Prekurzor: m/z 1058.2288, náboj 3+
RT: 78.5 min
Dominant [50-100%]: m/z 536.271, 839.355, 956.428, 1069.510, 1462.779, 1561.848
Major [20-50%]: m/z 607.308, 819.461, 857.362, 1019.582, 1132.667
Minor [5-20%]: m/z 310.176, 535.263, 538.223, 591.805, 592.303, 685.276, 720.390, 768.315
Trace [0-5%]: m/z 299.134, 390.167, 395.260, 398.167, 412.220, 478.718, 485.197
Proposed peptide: (cam)-DPQSAETAVLLSGATIVDQSISIVLAPEYK
Conf.: 0.60
Also possible: D(cam)PQSAETAVLLSGATIVDQSISIVLAPEYK 0.15
Same sequence; the site is what is uncertain.
Peak identities, taking the likeliest candidate: 310.176 y2 | 536.271 y4 | 607.308 y5 | 720.390 y6 | 819.461 y7 | 1019.582 y9 | 1132.667 y10 | 1462.779 y13 | 1561.848 y14 | 398.167 b3 | 485.197 b4 | 685.276 b6 | 857.362 b8 | 956.428 b9 | 1069.510 b10 | 538.223 b5-H2O | 768.315 b7-H2O | 839.355 b8-H2O | 390.167 int PEY

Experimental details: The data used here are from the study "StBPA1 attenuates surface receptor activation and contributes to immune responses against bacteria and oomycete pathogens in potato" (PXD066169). The sample originates from Solanum tuberosum. Digestion enzyme: trypsin. Data acquired on Q Exactive.